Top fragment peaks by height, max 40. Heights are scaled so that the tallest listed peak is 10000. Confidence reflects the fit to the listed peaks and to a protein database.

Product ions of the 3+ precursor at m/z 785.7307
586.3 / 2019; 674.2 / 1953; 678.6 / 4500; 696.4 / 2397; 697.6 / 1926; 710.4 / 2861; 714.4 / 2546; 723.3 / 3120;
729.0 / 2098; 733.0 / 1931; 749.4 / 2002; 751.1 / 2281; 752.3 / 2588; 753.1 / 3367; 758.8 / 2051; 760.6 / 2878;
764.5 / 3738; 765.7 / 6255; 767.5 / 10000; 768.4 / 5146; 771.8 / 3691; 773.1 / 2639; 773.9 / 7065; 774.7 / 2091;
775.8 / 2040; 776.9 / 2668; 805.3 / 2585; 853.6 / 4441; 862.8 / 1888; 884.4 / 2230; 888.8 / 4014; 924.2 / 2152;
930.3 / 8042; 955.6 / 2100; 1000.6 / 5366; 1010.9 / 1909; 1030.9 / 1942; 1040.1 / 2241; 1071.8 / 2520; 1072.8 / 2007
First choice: AIAAAVAQSPEFQAFAEDIFMK - 90%
Mods: none
Molecular formula: C108H163N25O32S
Monoisotopic mass: 2354.1617 Da
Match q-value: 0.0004
Precursor neutral mass: 2354.170 Da
Fragment ions: 674.2 [y11^2]; 678.6 [b14^2]; 696.4 [b8]; 752.3 [b15^2]; 853.6 [y7]; 930.3 [y16^2]; 1000.6 [y8]; 1030.9 [b20-H2O^2]; 1071.8 [y9]; 1072.8 [y9 isotope]

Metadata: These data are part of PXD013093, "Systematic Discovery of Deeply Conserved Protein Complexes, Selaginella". The biological material was derived from Selaginella moellendorffii. Sample conditions: run type: fraction series; material: green tissue; extract: native protein extract, size exclusion chromatography; fraction: SEC fraction 30. Peptides were generated by digestion with trypsin. What were the spectra measured on? Orbitrap Fusion Lumos. Fragments were measured at unit resolution, so match them within 0.5 m/z.